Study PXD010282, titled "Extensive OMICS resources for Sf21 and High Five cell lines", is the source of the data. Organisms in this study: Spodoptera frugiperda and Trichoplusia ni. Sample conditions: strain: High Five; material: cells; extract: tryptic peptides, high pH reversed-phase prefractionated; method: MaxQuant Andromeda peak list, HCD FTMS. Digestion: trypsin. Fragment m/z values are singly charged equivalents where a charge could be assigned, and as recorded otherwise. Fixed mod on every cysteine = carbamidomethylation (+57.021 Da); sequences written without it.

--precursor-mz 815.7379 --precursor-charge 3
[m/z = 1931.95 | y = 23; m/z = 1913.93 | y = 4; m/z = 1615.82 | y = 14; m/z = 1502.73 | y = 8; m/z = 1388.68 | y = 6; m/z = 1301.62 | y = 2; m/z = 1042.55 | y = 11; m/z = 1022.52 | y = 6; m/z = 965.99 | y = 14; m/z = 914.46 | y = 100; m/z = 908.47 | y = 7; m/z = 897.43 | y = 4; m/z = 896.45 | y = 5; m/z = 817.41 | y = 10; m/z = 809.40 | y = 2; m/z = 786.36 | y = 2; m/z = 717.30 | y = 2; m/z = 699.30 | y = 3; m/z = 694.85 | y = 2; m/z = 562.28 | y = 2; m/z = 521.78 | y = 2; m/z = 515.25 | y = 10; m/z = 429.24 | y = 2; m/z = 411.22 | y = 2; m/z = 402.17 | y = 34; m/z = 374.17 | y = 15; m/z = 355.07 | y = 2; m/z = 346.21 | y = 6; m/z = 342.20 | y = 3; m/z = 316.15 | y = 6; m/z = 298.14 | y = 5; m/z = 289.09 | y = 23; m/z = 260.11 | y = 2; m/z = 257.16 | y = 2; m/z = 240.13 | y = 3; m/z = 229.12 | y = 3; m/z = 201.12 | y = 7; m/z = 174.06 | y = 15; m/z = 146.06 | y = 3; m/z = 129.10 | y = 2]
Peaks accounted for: 346.21 [y(3)], 562.28 [y(5)], 817.41 [y(8)], 914.46 [y(9)], 1042.55 [y(10)], 521.78 [y(10)^2], 1388.68 [y(13)], 694.85 [y(13)^2], 1502.73 [y(14)], 1615.82 [y(15)], 908.47 [y(17)^2], 965.99 [y(18)^2], 1022.52 [y(19)^2], 174.06 [b(1)], 289.09 [b(2)], 402.17 [b(3)], 515.25 [b(4)], 717.30 [b(6)], 129.10 [y(1)-H2O], 257.16 [y(2)-H2O], 896.45 [y(9)-H2O], 897.43 [y(9)-NH3], 1913.93 [y(18)-NH3], 699.30 [b(6)-H2O], 146.06 [a(1)], 374.17 [a(3)], 201.12 [internal SI], 229.12 [internal DL], 260.11 [internal MQ], 298.14 [internal LDS-H2O], 316.15 [internal LDS], 342.20 [internal DLL], 429.24 [internal LLDS]
Rank 1: (ac)-MDLLDSILNSMQKPPSASEAQK
Conf.: 0.99
Chemical formula: C103H173N27O37S2; Matched intensity: 90%; Bonds covered: 14 of 21; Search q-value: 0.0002; Order not shown by the fragments: S10-Q12, P15-A17, S18-E19, A20-K22